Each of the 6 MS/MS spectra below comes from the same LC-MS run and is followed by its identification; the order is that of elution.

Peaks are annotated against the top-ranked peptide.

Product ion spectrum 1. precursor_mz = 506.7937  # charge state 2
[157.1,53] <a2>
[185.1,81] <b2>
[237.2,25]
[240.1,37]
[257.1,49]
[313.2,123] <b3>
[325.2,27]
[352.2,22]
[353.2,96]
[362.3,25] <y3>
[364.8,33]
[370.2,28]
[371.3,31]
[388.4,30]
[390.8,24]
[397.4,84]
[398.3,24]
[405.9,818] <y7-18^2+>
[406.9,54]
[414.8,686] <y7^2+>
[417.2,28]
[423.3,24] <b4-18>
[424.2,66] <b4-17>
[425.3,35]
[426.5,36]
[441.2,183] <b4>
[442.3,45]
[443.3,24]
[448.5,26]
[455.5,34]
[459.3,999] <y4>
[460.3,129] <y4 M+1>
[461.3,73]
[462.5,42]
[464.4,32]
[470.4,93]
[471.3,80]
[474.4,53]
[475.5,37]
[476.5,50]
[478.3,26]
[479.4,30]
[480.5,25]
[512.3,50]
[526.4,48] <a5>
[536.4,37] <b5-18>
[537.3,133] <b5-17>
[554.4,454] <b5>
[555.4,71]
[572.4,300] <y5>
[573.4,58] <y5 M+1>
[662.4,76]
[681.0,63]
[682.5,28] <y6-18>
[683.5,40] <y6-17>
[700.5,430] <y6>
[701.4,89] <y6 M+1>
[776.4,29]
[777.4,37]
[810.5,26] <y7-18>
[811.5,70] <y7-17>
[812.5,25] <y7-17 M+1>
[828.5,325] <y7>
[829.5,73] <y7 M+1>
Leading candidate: AIQQLPNTK (near certain, 99%)
Mass error: +1.5 ppm
Backbone bonds with an ion: 5 of 8
Observed mass: 1011.573 Da
Peptide ends: one end was not made by the enzyme

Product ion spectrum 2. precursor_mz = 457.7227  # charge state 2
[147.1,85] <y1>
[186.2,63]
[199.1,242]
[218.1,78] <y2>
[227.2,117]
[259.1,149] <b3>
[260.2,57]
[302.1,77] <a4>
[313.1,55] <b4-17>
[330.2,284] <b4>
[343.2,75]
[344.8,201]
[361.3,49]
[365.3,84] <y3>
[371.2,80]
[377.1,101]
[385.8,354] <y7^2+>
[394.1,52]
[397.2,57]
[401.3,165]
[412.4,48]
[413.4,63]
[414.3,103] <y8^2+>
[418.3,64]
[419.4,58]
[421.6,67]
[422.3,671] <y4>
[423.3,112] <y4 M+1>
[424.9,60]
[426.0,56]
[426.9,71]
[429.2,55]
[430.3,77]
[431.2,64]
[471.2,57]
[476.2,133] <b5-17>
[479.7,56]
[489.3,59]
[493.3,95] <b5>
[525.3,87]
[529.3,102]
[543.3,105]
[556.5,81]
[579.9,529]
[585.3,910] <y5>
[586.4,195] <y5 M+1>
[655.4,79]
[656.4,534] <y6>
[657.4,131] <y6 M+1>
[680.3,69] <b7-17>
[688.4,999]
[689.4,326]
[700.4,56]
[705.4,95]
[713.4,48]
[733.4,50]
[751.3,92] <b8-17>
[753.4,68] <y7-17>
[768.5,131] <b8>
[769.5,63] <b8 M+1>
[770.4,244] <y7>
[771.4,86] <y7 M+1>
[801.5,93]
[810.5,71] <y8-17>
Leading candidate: SGNAYGFAK (near certain, 99%)
Mass error: +1.6 ppm
Backbone bonds with an ion: 8 of 8
Observed mass: 913.431 Da
Peptide ends: one end was not made by the enzyme

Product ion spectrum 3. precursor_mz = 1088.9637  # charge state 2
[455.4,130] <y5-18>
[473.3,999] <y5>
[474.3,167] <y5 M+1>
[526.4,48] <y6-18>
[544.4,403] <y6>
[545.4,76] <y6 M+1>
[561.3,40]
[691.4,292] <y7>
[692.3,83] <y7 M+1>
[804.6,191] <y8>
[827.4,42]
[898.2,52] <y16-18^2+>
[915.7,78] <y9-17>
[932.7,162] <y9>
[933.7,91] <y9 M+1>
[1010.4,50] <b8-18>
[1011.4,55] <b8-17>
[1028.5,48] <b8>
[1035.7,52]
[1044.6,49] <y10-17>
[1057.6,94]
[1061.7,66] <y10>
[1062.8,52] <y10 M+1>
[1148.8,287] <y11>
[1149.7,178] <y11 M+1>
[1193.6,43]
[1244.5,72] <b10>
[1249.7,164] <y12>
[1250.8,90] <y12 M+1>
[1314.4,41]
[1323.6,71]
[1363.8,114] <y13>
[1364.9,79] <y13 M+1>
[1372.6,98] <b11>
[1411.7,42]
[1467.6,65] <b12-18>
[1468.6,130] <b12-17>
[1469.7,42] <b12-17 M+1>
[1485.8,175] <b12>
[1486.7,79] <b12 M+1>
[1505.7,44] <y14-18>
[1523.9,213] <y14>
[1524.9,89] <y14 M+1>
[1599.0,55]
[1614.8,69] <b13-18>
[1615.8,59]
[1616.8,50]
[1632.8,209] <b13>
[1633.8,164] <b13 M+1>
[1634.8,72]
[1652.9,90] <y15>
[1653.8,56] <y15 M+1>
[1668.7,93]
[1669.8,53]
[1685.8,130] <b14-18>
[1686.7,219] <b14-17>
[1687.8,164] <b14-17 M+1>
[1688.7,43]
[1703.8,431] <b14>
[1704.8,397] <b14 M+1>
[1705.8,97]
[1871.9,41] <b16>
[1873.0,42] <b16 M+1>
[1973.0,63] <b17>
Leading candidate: YEAC[+57.0215]EC[+57.0215]NTSEQIFAPATGK via the M+1 peak (very likely, 90%)
Backbone bonds with an ion: 13 of 18
Observed mass: 2175.913 Da (M+1 peak)

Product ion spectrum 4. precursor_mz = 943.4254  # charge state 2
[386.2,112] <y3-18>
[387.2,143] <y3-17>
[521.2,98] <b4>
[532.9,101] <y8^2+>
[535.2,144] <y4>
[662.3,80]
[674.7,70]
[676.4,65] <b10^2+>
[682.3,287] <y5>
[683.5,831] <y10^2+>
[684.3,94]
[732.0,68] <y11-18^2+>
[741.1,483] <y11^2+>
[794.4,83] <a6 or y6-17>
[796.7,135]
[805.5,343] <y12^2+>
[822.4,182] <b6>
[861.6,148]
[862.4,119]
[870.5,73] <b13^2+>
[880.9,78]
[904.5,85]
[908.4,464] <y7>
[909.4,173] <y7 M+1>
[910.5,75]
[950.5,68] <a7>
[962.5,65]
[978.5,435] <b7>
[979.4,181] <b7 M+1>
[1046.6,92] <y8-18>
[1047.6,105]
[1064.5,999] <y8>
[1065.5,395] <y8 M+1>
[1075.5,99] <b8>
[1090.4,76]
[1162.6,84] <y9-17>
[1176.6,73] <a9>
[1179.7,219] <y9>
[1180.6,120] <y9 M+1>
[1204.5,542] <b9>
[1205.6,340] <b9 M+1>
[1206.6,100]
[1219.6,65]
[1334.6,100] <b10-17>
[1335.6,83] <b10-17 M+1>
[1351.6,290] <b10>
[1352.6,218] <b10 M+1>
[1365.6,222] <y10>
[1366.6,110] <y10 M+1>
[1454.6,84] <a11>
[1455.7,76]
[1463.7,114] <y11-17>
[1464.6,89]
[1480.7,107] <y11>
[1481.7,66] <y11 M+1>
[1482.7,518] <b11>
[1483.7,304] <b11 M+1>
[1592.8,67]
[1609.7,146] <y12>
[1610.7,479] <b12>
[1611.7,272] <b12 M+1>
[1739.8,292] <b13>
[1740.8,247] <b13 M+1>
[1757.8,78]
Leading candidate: YLEDWDRPEFMQEK (near certain, 99%)
Mass error: +0.5 ppm
Backbone bonds with an ion: 12 of 13
Observed mass: 1884.836 Da
Peptide ends: one end was not made by the enzyme

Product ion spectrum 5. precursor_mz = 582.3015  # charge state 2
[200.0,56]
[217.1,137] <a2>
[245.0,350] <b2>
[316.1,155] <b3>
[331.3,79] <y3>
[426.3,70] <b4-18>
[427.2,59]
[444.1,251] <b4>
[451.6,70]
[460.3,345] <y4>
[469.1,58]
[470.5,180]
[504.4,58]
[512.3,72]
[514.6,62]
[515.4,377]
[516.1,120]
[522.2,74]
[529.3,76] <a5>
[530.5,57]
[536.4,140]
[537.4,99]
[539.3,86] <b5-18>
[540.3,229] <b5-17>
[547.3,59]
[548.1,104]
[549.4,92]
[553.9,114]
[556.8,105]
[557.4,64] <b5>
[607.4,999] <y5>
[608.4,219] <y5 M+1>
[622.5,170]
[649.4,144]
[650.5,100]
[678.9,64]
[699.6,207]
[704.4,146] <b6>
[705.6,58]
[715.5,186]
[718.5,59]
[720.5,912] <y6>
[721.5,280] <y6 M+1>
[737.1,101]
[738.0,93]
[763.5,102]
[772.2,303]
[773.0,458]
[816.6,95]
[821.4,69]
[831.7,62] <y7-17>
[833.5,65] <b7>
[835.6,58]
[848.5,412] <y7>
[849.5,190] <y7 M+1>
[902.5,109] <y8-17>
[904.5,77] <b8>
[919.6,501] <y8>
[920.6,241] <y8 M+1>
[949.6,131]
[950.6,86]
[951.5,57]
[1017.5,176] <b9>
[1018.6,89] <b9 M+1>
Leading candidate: N[+0.9840]EAQIFEALK (very likely, 90%)
Mass error: +1.2 ppm
Backbone bonds with an ion: 8 of 9
Observed mass: 1162.588 Da

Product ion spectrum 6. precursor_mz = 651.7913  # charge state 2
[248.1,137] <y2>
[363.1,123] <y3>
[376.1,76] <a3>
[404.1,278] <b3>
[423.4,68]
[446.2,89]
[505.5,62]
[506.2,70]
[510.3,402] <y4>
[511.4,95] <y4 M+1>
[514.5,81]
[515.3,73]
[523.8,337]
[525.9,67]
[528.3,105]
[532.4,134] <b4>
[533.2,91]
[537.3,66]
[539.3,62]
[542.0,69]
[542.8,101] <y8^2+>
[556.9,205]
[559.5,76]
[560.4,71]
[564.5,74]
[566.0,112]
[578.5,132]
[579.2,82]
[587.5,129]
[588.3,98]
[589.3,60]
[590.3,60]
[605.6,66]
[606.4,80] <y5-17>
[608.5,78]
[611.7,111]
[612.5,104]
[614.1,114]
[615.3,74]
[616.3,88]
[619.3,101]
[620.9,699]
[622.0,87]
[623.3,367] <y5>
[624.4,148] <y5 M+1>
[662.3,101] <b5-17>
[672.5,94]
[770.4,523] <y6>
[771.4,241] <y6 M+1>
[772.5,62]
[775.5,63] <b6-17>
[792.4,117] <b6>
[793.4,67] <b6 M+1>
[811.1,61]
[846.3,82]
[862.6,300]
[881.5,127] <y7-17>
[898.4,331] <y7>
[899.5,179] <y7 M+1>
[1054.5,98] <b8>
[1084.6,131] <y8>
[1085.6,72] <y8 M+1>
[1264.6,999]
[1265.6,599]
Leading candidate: C[+57.0215]GWQFLFDTK via the M+1 peak (very likely, 85%)
Backbone bonds with an ion: 7 of 9
Observed mass: 1301.568 Da (M+1 peak)

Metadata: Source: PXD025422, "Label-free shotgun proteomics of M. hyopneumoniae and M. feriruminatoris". Species in the dataset: Mesomycoplasma hyopneumoniae 232 and Mycoplasma feriruminatoris. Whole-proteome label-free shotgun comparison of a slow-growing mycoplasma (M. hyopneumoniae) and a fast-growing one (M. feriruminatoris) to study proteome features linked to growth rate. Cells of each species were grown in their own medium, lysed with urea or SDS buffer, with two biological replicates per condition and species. Washed cell pellets lysed in urea or SDS (FASP) buffer, reduced, alkylated, digested with Lys-C then trypsin, C18 desalted; nanoLC C18 120 min gradient on LTQ-Orbitrap Velos Pro, positive DDA top-20 CID. Experimental condition: strain: 232; material: cells; medium: Hayflick medium without glucose with 0.5% sodium pyruvate; time: 48 h growth. The enzyme used for digestion was trypsin. Run on LTQ Orbitrap Velos, fragmented with CID. Fragments were measured at unit resolution, so match them within 0.5 m/z.